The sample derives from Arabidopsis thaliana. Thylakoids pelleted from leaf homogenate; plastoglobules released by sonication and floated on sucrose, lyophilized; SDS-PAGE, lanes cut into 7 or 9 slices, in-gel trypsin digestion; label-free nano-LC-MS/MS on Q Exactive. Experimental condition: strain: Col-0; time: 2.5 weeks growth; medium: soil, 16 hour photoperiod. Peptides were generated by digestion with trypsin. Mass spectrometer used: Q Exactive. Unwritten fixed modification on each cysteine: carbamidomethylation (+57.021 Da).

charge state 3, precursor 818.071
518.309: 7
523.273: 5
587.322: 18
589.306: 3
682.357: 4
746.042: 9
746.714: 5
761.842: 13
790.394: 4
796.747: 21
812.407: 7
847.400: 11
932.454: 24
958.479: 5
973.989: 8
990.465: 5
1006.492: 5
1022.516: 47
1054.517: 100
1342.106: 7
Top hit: TDKPFGINGSM[Oxidation]DLRDGVDASGRK, 0.90
Theoretical neutral mass: 2451.1812 Da
Explained intensity: 75%
Bond coverage: 7 of 22
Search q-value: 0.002
Observed mass: 2451.191 Da
Fragment matches: 518.309 [y(5)], 587.322 [y(11)²⁺], 589.306 [b(5)], 746.042 [y(21)³⁺], 790.394 [y(15)²⁺], 812.407 [precursor-NH3³⁺], 847.400 [y(16)²⁺], 932.454 [y(18)²⁺], 1022.516 [y(20)-CH4SO²⁺], 1054.517 [y(20)²⁺]